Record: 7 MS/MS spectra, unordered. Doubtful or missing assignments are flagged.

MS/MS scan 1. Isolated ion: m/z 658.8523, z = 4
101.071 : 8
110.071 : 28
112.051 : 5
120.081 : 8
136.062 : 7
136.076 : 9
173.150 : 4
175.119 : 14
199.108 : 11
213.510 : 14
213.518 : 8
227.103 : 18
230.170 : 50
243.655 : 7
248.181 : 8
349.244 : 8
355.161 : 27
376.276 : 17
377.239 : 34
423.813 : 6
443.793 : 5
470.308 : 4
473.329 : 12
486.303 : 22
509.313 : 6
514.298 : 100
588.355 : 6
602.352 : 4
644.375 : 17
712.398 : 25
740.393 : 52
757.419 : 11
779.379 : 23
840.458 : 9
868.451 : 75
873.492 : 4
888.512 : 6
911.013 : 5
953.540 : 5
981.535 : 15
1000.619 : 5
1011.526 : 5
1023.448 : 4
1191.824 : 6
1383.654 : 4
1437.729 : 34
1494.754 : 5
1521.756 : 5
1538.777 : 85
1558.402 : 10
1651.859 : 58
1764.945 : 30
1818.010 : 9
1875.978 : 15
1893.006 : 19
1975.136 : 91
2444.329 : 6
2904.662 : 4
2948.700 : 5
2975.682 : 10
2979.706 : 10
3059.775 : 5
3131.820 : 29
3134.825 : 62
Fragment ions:
y1	175.119
y7	779.379
y9	1023.448
y11	1437.729
y12	1538.777
y13	1651.859
y14	1764.945
y15	1893.006
y16²⁺	1011.526
b1	377.239
b2	514.298
b4	740.393
b5	868.451
b6	981.535
y12-NH3	1521.756
y15-NH3	1875.978
a1	349.244
a2	486.303
a4	712.398
a5	840.458
a6	953.540
internal PE-CO	199.108
internal PE	227.103
internal PEQ	355.161
Q immonium	101.071
H immonium	110.071
F immonium	120.081
Y immonium	136.076
intact tag	230.170
Best candidate: (tmt)-FHPEQLITGK(tmt)EDAANNYAR (confident)
Backbone bonds with an ion: 11 of 18 | Precursor neutral mass: 2631.380 Da | Stretches of unproven order: G9-K10, E11-D12, A13-A18

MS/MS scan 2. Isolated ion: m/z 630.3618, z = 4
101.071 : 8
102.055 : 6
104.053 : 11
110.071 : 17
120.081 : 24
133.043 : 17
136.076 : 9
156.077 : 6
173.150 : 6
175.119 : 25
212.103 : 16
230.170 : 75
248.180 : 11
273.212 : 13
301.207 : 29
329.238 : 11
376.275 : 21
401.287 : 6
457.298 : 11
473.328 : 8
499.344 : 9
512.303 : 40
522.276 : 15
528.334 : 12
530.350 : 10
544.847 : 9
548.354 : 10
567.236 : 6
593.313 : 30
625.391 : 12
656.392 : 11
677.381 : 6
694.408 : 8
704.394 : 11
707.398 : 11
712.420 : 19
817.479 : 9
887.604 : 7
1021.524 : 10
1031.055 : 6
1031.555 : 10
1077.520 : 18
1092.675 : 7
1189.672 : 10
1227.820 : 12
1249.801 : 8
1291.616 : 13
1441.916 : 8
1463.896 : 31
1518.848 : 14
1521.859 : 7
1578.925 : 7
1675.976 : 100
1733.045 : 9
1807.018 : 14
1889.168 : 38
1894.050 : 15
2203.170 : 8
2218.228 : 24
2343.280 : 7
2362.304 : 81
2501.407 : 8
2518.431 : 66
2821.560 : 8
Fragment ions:
y1	376.275
y2	473.328
y3	530.350
y4	887.604
y7	1227.820
y9	1441.916
y10	1578.925
y11	1675.976
y12	1807.018
y13	1894.050
y16	2218.228
b1	301.207
b3	512.303
b4	625.391
b5	712.420
b8	1077.520
b10	1291.616
b5-H2O	694.408
a1	273.212
prec	2518.431
M immonium	104.053
intact tag	230.170
Best candidate: (tmt)-APNISMPDVDLNLK(tmt)GPK(tmt), carrying a sodium ion in place of a proton (+21.982 Da) at an undetermined site (fairly confident)
Precursor neutral mass: 2517.418 Da

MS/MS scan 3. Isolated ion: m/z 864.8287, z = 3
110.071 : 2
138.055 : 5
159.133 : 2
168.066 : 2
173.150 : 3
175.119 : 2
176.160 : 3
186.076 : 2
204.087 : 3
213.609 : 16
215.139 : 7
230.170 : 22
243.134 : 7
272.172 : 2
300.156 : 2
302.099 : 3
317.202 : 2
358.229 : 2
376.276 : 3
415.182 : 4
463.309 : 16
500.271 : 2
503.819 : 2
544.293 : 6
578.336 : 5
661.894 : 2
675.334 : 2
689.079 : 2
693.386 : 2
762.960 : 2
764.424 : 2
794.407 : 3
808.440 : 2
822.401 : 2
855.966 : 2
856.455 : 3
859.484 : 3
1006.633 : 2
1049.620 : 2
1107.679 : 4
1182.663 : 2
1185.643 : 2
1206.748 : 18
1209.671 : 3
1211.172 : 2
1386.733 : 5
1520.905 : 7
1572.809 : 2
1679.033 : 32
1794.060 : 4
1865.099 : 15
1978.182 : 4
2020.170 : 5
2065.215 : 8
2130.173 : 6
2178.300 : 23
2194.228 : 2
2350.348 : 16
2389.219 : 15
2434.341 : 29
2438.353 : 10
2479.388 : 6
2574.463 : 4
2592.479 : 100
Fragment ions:
y1	376.276
y2	463.309
y3	578.336
y5	1006.633
y5²⁺	503.819
y6	1107.679
y7	1206.748
y9	1679.033
y10	1794.060
y11	1865.099
y12	1978.182
y13	2065.215
y14	2178.300
y16	2350.348
y17	2479.388
b2	243.134
b3	300.156
b4	415.182
b11	1386.733
b16	2130.173
a2	215.139
prec	2592.479
internal EGD	302.099
intact tag	230.170
Best candidate: LEGDLSLADK(tmt)DVTAK(tmt)DSK(tmt) (confident)
Backbone bonds with an ion: 15 of 17 | Precursor neutral mass: 2591.464 Da | Stretches of unproven order: K10-D11, A14-K15

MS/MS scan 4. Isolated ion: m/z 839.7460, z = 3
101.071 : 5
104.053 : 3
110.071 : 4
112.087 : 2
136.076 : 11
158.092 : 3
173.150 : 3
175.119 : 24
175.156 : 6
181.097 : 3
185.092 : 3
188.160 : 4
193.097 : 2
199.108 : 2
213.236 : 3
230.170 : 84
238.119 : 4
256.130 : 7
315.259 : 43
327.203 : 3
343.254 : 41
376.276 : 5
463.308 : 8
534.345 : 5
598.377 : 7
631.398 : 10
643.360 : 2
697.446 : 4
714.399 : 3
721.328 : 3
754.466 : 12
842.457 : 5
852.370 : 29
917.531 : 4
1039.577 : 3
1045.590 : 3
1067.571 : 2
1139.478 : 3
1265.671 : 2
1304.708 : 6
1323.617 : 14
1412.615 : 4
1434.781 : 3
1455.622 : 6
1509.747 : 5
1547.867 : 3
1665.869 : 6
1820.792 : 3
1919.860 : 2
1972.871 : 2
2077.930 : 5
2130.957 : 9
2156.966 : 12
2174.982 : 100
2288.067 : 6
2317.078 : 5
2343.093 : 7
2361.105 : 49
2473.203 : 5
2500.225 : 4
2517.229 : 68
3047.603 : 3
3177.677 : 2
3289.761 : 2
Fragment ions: no ion series assigned
Best candidate: no confident match
Precursor neutral mass: 2516.216 Da

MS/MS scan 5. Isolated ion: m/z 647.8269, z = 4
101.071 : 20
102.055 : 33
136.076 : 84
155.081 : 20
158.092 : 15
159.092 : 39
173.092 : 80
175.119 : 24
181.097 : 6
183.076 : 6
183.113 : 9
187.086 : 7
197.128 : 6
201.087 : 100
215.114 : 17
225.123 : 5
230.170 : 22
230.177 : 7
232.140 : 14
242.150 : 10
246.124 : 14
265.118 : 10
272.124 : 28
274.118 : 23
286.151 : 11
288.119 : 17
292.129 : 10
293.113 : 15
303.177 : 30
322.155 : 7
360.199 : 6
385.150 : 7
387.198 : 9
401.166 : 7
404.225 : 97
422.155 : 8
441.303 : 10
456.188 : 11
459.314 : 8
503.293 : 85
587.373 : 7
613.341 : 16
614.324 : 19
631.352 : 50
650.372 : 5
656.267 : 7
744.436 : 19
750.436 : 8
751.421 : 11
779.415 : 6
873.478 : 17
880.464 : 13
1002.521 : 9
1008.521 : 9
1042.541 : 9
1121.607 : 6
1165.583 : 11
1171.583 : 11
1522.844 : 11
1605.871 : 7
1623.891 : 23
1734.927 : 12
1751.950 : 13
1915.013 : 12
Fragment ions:
y1	175.119
y2	232.140
y3	303.177
y4	404.225
y5	503.293
y6	631.352
y7	744.436
y8	873.478
y9	1002.521
y10	1165.583
y11	1522.844
y12	1623.891
y13	1751.950
y14	1915.013
b2	201.087
b3	272.124
b4	401.166
y1-NH3	158.092
y2-NH3	215.114
y3-NH3	286.151
y4-NH3	387.198
y6-H2O	613.341
y6-NH3	614.324
y12-H2O	1605.871
y13-NH3	1734.927
y15-NH3²⁺	1042.541
b2-H2O	183.076
b6-H2O	656.267
a2	173.092
internal LQ	242.150
internal SW-CO	246.124
internal YE-CO	265.118
internal SW	274.118
internal AES	288.119
internal YQ	292.129
internal YE	293.113
internal YEE	422.155
internal TK(tmt)-H2O	441.303
internal TK(tmt)	459.314
internal QTK(tmt)	587.373
internal K(tmt)YE	650.372
internal YQTK(tmt)	750.436
internal TK(tmt)YE	751.421
internal K(tmt)YEE	779.415
Q immonium	101.071
E immonium	102.055
Y immonium	136.076
W immonium	159.092
intact tag	230.170
Best candidate: AEAESWYQTK(tmt)YEELQVTAGR (confident)
Backbone bonds with an ion: 17 of 19 | Precursor neutral mass: 2587.278 Da | Stretches of unproven order: A1-E2, S5-W6

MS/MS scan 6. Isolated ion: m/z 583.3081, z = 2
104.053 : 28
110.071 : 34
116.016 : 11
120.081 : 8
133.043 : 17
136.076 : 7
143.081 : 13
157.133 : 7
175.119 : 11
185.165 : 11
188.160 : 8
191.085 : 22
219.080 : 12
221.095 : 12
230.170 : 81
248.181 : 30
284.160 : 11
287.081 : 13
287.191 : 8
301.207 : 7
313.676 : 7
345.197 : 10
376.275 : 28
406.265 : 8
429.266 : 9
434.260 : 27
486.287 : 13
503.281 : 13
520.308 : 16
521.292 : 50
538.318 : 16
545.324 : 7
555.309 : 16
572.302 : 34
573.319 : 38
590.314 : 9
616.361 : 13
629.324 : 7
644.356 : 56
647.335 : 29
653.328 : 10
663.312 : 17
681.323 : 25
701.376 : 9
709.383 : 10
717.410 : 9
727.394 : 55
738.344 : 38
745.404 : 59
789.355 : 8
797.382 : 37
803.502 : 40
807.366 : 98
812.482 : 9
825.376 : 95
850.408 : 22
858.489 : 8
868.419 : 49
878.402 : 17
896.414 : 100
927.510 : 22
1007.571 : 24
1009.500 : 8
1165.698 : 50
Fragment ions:
y2	221.095
b1	301.207
b3	429.266
b4	486.287
b5	573.319
b6	644.356
b7	745.404
b8	858.489
b5-H2O	555.309
b7-H2O	727.394
b9-H2O	927.510
a5	545.324
a6	616.361
a7	717.410
M immonium	104.053
intact tag	230.170
Best candidate: (tmt)-AGAGSATLSMA (confident)
Backbone bonds with an ion: 8 of 10 | Precursor neutral mass: 1164.602 Da | Stretches of unproven order: G2-A3, M10-A11

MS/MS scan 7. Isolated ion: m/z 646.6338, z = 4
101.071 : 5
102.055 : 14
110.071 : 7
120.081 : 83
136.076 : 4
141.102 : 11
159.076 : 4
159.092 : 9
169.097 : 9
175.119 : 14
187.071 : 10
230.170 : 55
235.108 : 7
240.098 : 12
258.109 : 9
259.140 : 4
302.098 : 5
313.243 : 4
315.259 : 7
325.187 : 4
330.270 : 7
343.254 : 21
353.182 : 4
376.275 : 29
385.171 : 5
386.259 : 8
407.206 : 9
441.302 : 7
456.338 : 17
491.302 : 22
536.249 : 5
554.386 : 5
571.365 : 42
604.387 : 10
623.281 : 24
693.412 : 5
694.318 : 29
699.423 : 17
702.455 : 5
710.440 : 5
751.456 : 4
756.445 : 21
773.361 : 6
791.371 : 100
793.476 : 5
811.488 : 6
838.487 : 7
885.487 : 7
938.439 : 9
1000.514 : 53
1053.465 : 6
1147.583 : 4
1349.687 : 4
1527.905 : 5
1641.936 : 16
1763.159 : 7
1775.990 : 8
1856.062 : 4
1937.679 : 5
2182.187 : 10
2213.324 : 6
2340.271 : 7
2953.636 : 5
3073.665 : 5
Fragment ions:
y1	376.275
y2	491.302
y3	604.387
y4	751.456
y5	838.487
y10	1641.936
y12	1856.062
y13	2213.324
b2	258.109
b2-H2O	240.098
b3-H2O	353.182
b4-H2O	710.440
b5-H2O	811.488
a1	102.055
Q immonium	101.071
F immonium	120.081
intact tag	230.170
Best candidate: EQIK(tmt)TLNNK(tmt)FASFIDK(tmt) (confident)
Backbone bonds with an ion: 9 of 15 | Precursor neutral mass: 2582.506 Da | Stretches of unproven order: E1-Q2, T5-L6, N7-A11

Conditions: Taxonomy: Homo sapiens. Protease for the digest: trypsin. Which instrument? Q Exactive HF-X. Peaks come from MaxQuant's processed lists, in which most multiply charged fragments are given as 1+.